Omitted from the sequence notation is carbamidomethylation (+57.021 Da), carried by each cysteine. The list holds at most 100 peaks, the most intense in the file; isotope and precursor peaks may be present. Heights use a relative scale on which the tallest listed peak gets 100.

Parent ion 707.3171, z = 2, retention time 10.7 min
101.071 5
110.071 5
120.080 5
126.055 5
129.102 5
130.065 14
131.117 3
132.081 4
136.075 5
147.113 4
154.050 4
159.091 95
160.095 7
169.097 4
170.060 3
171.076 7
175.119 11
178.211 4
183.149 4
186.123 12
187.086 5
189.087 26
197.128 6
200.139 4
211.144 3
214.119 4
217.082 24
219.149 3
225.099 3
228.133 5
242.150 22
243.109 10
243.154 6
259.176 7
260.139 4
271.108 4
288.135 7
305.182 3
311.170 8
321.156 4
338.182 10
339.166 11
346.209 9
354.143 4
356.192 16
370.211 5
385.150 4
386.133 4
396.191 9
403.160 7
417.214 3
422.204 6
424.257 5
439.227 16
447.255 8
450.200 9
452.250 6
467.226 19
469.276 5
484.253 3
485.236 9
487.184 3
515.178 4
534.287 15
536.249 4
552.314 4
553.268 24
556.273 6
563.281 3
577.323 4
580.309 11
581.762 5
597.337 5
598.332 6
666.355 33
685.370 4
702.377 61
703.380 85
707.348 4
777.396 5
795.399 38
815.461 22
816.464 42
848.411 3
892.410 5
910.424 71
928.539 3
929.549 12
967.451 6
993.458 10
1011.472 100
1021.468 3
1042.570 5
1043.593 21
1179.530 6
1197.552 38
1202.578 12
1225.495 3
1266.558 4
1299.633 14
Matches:
1) SEWTDELNTYR 0.99
Calculated monoisotopic mass: 1412.6208 Da; Precursor error: -0.8 ppm; Explained intensity: 46%; Bonds covered: 9 of 10; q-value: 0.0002; Neutral mass: 1412.620 Da; Residues whose order the peaks leave open: S1-E2
Labelled peaks: 136.08 -> immonium Y, 159.09 -> immonium W, 160.10 -> immonium W M+1, 175.12 -> y1, 189.09 -> a2, 200.14 -> internal-LN-28, 217.08 -> b2, 228.13 -> internal-LN, 260.14 -> internal-WT-28, 288.14 -> internal-WT, 321.16 -> y2-17, 338.18 -> y2, 385.15 -> b3-18, 403.16 -> b3, 422.20 -> y3-17, 439.23 -> y3, 536.25 -> y4-17, 553.27 -> y4, 666.36 -> y5, 795.40 -> y6, 892.41 -> y7-18, 910.42 -> y7, 993.46 -> y8-18, 1011.47 -> y8, 1179.53 -> y9-18, 1197.55 -> y9

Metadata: Proteolytic enzyme: trypsin. The data come from Orbitrap Fusion Lumos.